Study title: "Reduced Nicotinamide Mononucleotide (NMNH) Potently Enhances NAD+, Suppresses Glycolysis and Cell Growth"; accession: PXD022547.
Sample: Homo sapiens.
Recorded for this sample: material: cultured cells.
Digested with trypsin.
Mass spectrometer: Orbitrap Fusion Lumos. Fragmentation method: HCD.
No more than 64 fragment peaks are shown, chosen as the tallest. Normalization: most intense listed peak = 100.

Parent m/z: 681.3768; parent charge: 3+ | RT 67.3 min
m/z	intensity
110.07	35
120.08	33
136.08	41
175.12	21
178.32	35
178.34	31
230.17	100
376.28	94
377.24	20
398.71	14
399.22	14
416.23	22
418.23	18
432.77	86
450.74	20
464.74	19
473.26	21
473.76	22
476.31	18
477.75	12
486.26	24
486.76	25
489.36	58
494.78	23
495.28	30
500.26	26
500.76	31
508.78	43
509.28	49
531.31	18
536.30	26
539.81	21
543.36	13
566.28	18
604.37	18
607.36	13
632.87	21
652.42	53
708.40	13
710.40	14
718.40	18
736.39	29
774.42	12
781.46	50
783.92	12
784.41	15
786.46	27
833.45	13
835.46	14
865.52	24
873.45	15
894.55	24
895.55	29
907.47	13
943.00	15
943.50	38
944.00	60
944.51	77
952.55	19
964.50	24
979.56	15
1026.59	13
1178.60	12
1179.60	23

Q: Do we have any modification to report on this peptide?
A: Yes - a TMT 6/10/11-plex tag on the N-terminus and a TMT 6/10/11-plex tag on K11.

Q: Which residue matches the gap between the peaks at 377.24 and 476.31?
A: The observed gap, 99.07, agrees with the residue mass of valine (V), 99.07.

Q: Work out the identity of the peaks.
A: y1 at 175.12; y5²⁺ at 432.77; y6 at 979.56; y7²⁺ at 539.81; y10²⁺ at 718.40; y11²⁺ at 783.92; y12²⁺ at 833.45; b1 at 377.24; b2 at 476.31; b3 at 607.36; b4 at 736.39; b5 at 835.46; b6 at 964.50; b8 at 1178.60; Imm-F at 120.08; intact tag at 230.17; y11²⁺ iso1 at 784.41

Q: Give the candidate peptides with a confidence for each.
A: [TMT6plex]-FVMEVEVDGQK[TMT6plex]FR (99%)

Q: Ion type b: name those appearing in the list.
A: b1, b2, b3, b4, b5, b6 and b8.

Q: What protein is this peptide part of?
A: Spermatid perinuclear RNA-binding protein (STRBP, Q96SI9), residues 541 to 553.

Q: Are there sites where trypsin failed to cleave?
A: 1 missed, following K11.

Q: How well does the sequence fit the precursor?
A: Theoretical m/z 681.3764; mass error +0.7 ppm.